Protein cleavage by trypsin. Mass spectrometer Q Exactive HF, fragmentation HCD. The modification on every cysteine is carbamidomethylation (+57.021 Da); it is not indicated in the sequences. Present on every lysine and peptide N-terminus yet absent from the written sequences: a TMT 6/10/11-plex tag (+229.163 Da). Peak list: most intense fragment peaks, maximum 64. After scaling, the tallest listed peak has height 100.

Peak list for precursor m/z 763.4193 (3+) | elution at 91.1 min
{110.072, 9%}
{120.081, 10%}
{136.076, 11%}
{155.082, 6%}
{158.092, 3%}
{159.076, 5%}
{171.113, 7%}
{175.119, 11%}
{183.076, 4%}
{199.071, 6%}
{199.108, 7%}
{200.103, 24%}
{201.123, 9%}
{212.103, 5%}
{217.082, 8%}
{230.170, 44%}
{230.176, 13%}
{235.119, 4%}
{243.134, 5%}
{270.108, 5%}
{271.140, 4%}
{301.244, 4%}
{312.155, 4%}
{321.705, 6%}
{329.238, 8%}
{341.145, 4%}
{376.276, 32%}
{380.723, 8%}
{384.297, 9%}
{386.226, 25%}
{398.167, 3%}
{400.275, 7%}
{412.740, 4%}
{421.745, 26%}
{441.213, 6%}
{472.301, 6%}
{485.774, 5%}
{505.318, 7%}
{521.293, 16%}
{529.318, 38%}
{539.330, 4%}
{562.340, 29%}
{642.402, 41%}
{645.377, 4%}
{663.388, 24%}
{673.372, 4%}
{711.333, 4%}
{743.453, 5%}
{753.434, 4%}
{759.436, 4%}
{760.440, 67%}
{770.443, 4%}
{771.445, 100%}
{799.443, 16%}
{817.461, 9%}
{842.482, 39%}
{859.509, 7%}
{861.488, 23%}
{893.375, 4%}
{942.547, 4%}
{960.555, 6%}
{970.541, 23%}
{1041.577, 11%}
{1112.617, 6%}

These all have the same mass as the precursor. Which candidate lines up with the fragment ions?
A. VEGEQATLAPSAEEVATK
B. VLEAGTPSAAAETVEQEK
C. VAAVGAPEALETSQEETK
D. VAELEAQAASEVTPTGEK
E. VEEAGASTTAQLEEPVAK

Answer: D (VAELEAQAASEVTPTGEK).

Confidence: 0.99
Interpreted peaks:
159.076	int AS
171.113	int TP-CO
199.071	int SE-H2O
199.108	int TP
200.103	int AQ
201.123	int VT
217.082	int SE
230.170	whole tag
243.134	int EL
271.140	int AQA
301.244	a1
329.238	b1
376.276	y1
380.723	y5++
400.275	b2
505.318	y2
529.318	b3
562.340	y3
642.402	b4
645.377	y4-H2O
663.388	y4
743.453	a5
753.434	b5-H2O
760.440	y5
771.445	b5
842.482	b6
861.488	y6
942.547	y7-H2O
960.555	y7
970.541	b7
1041.577	b8
1112.617	b9